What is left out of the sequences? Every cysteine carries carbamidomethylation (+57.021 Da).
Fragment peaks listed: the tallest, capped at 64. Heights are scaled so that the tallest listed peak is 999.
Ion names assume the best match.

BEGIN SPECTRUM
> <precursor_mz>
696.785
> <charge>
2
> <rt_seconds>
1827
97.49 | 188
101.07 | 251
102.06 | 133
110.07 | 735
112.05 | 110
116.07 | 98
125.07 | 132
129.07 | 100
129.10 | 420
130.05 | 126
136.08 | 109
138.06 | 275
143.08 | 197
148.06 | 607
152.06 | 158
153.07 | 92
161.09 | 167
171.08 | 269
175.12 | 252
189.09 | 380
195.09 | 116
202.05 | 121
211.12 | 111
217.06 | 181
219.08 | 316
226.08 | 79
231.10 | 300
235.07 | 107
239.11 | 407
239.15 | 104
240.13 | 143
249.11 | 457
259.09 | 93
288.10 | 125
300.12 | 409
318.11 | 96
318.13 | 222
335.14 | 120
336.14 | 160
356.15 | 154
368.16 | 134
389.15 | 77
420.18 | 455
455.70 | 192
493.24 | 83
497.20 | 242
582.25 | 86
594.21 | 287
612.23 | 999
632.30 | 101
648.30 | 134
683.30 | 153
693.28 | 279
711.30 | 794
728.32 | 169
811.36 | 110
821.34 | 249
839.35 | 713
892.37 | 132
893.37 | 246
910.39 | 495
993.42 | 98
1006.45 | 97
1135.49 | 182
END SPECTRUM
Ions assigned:
148.06 → y1
249.11 → y2
336.14 → y3
239.11 → b2
612.23 → b5
711.30 → b6
356.15 → b6^2
839.35 → b7
420.18 → b7^2
910.39 → b8
455.70 → b8^2
130.05 → y1-H2O
231.10 → y2-H2O
318.13 → y3-H2O
594.21 → b5-H2O
693.28 → b6-H2O
821.34 → b7-H2O
892.37 → b8-H2O
893.37 → b8-NH3
993.42 → b9-CH4SO
211.12 → a2
683.30 → a6
811.36 → a7
161.09 → internal ST-CO
171.08 → internal ST-H2O
189.09 → internal ST
217.06 → internal M[Oxidation]S-H2O
219.08 → internal AM[Oxidation]
235.07 → internal M[Oxidation]S
259.09 → internal EE
101.07 → imm. Q
102.06 → imm. E
110.07 → imm. H
Top candidate: HTDEEVQAM[Oxidation]STE - high
Elemental formula: C54H85N15O26S
Calculated mass: 1391.5511 Da
Explained intensity: 69%
Backbone bonds with an ion: 8 of 11
Measured neutral mass: 1391.555 Da
Order not fixed by the main ion series: H1-T2, D3-E5

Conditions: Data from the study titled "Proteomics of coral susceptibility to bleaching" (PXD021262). Proteins were digested with trypsin. Data were collected with HCD fragmentation on Q Exactive.